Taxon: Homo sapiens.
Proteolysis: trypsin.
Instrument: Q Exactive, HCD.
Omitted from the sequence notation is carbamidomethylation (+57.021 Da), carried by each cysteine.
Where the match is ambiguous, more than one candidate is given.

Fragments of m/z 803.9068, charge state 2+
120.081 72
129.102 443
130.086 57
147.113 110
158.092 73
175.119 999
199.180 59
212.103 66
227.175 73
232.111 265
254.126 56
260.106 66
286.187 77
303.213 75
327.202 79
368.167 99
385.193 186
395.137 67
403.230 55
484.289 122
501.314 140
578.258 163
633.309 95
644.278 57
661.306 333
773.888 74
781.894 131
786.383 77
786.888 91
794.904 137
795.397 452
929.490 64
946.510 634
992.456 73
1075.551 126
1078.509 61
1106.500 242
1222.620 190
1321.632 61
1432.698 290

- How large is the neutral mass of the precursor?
  Neutral mass: 1605.799 Da; formula: (m/z − 1.00728) × 2.

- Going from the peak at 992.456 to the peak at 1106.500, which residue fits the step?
  A residue mass of 114.043, that of asparagine (N), matches the observed gap of 114.044.

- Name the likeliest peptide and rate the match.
  GGNRFEPYANPTKR (high)

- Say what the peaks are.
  {"y_1": 175.119, "y_2": 303.213, "y_4": 501.314, "y_8": 946.510, "y_9": 1075.551, "y_10": 1222.620, "b_4": 385.193, "b_6": 661.306, "b_9": 992.456, "b_10": 1106.500, "b_13": 1432.698, "y_1-NH3": 158.092, "y_2-NH3": 286.187, "y_4-NH3": 484.289, "y_8-NH3": 929.490, "b_4-NH3": 368.167, "b_6-NH3": 644.278, "a_6": 633.309, "a_10": 1078.509, "precursor-H2O^2": 794.904, "precursor-NH3^2": 795.397, "internal NP": 212.103, "internal PTK": 327.202, "imm. F": 120.081}